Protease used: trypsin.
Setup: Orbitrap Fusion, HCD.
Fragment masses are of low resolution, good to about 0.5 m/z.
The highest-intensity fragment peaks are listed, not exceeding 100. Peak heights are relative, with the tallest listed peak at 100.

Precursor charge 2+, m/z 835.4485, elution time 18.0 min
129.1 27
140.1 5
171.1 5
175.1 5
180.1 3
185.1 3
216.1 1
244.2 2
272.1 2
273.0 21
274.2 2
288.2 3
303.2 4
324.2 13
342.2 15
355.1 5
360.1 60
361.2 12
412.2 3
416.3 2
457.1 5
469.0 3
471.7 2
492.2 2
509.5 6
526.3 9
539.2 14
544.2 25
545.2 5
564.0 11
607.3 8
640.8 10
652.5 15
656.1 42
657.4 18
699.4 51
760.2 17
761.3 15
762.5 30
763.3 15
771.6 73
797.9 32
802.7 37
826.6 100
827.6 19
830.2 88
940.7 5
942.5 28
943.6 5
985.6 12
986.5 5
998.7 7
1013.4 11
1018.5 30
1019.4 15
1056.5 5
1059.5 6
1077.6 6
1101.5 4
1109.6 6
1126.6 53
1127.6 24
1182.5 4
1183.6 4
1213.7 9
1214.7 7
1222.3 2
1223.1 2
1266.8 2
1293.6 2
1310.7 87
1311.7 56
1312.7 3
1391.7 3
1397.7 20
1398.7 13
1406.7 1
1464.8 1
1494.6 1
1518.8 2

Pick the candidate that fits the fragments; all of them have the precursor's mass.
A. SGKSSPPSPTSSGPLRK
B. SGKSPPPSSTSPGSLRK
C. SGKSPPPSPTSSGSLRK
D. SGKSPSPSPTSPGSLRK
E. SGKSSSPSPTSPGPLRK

Answer: D (SGKSPSPSPTSPGSLRK). Matched fragment ions of the b and y series: 18 for A, 16 for B, 15 for C, 21 for D and 10 for E.

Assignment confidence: 99%
Peak labels:
- y1-H2O, 129.1
- b3, 273.0
- y2, 303.2
- b4-H2O, 342.2
- b4, 360.1
- b4 isotope, 361.2
- y3, 416.3
- b5, 457.1
- y9^2, 471.7
- b6-H2O, 526.3
- b6, 544.2
- b6 isotope, 545.2
- y11^2, 564.0
- y12^2, 607.3
- y13^2, 656.1
- y6, 657.4
- y14^2, 699.4
- b16^2, 762.5
- precursor-H2O^2, 826.6
- y9, 942.5
- y9 isotope, 943.6
- b11, 1013.4
- y11-NH3, 1109.6
- y11, 1126.6
- y11 isotope, 1127.6
- y12, 1213.7
- y12 isotope, 1214.7
- y13-NH3, 1293.6
- y13, 1310.7
- y13 isotope, 1311.7
- y14, 1397.7
- y14 isotope, 1398.7